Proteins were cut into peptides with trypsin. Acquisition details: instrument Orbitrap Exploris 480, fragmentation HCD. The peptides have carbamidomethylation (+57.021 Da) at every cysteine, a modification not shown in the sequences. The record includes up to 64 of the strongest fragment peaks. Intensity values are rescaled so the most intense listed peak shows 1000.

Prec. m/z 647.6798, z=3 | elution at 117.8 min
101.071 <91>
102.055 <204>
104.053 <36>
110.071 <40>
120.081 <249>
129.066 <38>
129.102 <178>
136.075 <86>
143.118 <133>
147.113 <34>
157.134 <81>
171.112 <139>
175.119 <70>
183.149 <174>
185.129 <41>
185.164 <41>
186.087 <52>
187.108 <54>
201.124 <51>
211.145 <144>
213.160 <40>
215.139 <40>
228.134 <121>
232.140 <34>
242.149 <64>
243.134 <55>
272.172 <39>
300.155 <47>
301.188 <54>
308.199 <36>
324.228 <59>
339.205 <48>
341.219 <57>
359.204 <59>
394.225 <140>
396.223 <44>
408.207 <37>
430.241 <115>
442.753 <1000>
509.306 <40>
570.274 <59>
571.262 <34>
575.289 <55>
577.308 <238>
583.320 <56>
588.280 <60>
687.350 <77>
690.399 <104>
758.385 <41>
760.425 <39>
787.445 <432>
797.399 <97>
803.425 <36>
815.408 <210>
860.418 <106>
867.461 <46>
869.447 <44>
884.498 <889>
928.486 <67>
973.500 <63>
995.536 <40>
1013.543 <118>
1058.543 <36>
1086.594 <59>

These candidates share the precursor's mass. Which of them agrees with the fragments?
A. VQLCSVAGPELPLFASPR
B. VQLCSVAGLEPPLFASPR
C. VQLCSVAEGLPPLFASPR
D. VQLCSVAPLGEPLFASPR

Choose B, VQLCSVAGLEPPLFASPR. The b and y ion matches total 14 for A, 18 for B, 15 for C and 15 for D.

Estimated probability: 99%
Fragment ions: 101.071 -> imm. Q | 102.055 -> imm. E | 120.081 -> imm. F | 129.066 -> internal-AG | 143.118 -> internal-VA-CO | 171.112 -> internal-VA | 175.119 -> y1 | 183.149 -> internal-PL-CO | 187.108 -> internal-SV | 211.145 -> internal-PL | 215.139 -> internal-LE-CO | 228.134 -> b2 | 242.149 -> internal-QL | 243.134 -> internal-LE | 272.172 -> y2 | 300.155 -> internal-GLE | 308.199 -> internal-PPL | 341.219 -> b3 | 359.204 -> y3 | 394.225 -> y7++ | 430.241 -> y4 | 442.753 -> y8++ | 570.274 -> b5-H2O | 577.308 -> y5 | 583.320 -> y11-H2O++ | 588.280 -> b5 | 687.350 -> b6 | 690.399 -> y6 | 758.385 -> b7 | 787.445 -> y7 | 797.399 -> b8-H2O | 815.408 -> b8 | 884.498 -> y8 | 928.486 -> b9 | 995.536 -> y9-H2O | 1013.543 -> y9